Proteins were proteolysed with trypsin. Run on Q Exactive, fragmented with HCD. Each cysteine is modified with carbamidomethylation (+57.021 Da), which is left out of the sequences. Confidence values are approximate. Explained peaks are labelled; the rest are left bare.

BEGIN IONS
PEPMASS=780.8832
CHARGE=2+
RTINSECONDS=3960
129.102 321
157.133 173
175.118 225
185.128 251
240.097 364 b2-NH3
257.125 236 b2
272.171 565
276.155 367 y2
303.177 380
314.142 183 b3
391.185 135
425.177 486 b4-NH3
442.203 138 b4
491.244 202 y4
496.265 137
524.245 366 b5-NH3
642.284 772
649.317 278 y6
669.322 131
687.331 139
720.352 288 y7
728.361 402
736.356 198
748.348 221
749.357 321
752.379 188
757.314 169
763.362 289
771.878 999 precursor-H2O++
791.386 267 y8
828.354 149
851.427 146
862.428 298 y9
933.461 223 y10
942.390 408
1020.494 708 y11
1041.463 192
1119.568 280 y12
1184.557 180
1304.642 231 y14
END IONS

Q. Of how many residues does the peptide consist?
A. Number of residues: 16.

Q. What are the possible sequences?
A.
- QQGQVSAAAASASQKE (prob. 99%)

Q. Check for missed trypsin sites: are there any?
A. 1, located after K15.

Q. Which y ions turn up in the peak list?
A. y2, y4, y6, y7, y8, y9, y10, y11, y12 and y14.